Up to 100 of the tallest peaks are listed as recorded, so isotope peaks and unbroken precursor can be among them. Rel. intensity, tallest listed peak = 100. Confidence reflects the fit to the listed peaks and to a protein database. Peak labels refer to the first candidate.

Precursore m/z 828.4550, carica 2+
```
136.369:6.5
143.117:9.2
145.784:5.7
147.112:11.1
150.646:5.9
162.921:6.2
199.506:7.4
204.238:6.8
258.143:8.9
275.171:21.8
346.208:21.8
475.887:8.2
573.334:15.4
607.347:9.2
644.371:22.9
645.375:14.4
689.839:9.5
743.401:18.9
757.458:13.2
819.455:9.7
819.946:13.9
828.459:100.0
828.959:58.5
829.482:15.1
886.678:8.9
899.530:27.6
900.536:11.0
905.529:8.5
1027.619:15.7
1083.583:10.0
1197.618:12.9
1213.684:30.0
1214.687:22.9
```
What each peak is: 147.112 [y1], 275.171 [y3], 346.208 [y4], 573.334 [y7], 644.371 [y8], 757.458 [y9], 899.530 [y11], 1027.619 [y12], 1213.684 [y14], 607.347 [y14(2+)], 743.401 [y17(2+)], 258.143 [b3], 1083.583 [b12], 1197.618 [b14], 143.117 [a2], 819.455 [parent-H2O(2+)], 819.946 [parent-NH3(2+)], 828.459 [parent(2+)], 645.375 [y8 isotope], 828.959 [parent(2+) isotope], 900.536 [y11 isotope], 1214.687 [y14 isotope]
Possible identities:
* GLSNAGEKAAIAGGIAGAK - near certain, 99%
Molecular formula: C70H122N22O24
Calculated monoisotopic mass: 1654.9002 Da
Precursor mass error: -2.9 ppm
Matched intensity: 84%
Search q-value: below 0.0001
Protein's organism: Flavobacterium johnsoniae
Order taken from the database: G1-L2, N4-A5, G6-E7, G17-A18

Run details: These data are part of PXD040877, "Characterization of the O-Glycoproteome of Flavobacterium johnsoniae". Taxonomy: Flavobacterium johnsoniae UW101. Recorded for this sample: strain: UW101; extract: SDS-PAGE gel bands, trypsin digest. enzyme=trypsin. The peptides were measured on Orbitrap Fusion Lumos.